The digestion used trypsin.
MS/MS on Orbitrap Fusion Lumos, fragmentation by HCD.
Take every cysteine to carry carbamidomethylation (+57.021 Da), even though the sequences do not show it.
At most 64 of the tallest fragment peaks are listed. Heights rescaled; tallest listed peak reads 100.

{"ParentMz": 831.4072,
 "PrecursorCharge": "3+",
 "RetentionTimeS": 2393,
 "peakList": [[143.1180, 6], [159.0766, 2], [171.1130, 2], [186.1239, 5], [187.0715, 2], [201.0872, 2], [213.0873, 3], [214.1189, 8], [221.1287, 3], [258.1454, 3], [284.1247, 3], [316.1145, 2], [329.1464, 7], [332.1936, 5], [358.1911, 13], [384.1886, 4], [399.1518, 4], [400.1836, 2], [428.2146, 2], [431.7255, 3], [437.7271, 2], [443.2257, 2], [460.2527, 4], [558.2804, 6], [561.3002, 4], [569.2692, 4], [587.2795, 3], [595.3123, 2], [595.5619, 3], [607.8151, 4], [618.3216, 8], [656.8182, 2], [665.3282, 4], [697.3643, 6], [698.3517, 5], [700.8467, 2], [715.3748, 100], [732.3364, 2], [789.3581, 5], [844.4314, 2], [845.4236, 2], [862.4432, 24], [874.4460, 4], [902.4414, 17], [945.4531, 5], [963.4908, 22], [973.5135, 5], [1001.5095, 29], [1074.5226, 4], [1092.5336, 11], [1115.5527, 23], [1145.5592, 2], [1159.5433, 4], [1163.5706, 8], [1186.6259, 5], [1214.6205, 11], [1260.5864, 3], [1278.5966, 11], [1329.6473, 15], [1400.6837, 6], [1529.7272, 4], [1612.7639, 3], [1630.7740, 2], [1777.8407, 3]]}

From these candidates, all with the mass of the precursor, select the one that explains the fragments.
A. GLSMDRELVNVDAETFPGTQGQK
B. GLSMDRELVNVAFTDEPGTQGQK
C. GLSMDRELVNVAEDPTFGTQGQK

The answer is GLSMDRELVNVDAETFPGTQGQK, option A. The counts of b and y ions that match are 28 for A, 18 for B and 16 for C.

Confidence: 0.99
Assignments: {"y7+": 715.3748, "b9+": 1001.5095, "y8+": 862.4432, "b10+": 1115.5527, "y9+": 963.4908, "b8+": 902.4414, "b12+": 1329.6473, "y7++": 358.1911, "y12+": 1278.5966, "b11+": 1214.6205, "y10+": 1092.5336, "y6+": 618.3216, "y11+": 1163.5706, "int VN": 214.1189, "int NVD": 329.1464, "y7-H2O+": 697.3643, "b13+": 1400.6837, "a2+": 143.1180, "b10++": 558.2804, "y3+": 332.1936, "int VN-CO": 186.1239, "a9+": 973.5135, "b7+": 789.3581, "y7-NH3+": 698.3517, "a11+": 1186.6259, "b12++": 665.3282, "b14+": 1529.7272, "int PGTQGQ": 569.2692, "a8+": 874.4460, "y10-H2O+": 1074.5226, "y5+": 561.3002, "b11++": 607.8151, "int PGTQ": 384.1886, "y4+": 460.2527, "b15-H2O+": 1612.7639, "y12-H2O+": 1260.5864, "y8++": 431.7255, "b3+": 258.1454, "b16+": 1777.8407, "int DA": 187.0715, "int DAE": 316.1145, "y8-H2O+": 844.4314, "int AE": 201.0872, "b13++": 700.8467, "b2+": 171.1130, "int VNVD": 428.2146, "b15+": 1630.7740, "y4-NH3+": 443.2257, "b12-NH3++": 656.8182, "int NVDA": 400.1836, "int GT": 159.0766, "y11-H2O+": 1145.5592, "y8-NH3+": 845.4236}